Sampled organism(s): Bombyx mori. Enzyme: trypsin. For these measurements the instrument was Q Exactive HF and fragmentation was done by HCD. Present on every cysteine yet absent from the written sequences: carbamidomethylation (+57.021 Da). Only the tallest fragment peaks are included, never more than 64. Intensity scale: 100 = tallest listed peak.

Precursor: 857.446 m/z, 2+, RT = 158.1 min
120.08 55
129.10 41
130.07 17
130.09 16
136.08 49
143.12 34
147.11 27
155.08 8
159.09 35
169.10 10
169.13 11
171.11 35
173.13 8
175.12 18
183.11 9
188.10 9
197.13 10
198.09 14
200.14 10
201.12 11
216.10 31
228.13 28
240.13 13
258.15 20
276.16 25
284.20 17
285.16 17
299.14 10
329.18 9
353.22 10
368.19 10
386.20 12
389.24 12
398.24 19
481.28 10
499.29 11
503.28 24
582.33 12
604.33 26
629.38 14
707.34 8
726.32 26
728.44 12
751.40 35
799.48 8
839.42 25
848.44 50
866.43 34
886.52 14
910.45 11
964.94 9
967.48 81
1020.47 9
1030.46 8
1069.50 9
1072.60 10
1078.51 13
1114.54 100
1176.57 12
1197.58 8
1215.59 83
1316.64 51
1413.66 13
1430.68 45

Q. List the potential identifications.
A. LGINTTFTDFTNIEK
Chance of being right: 0.99
Other contenders: none

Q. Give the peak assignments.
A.
y1: 147.11
y2: 276.16
y3: 389.24
y4: 503.28
y5: 604.33
y6: 751.40
y7: 866.43
y8: 967.48
y9: 1114.54
y10: 1215.59
y11: 1316.64
y12: 1430.68
b2: 171.11
b3: 284.20
b4: 398.24
b5: 499.29
y1-H2O: 129.10
y1-NH3: 130.09
y2-H2O: 258.15
y10-H2O: 1197.58
y12-NH3: 1413.66
y12-NH3++: 707.34
b5-H2O: 481.28
b6-H2O: 582.33
a2: 143.12
internal NT-CO: 188.10
internal NT-H2O: 198.09
internal IN-CO: 200.14
internal NT: 216.10
internal IN: 228.13
internal GIN: 285.16
internal INT: 329.18
internal GINT: 386.20
F immonium: 120.08

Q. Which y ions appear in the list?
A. y1, y2, y3, y4, y5, y6, y7, y8, y9, y10, y11 and y12.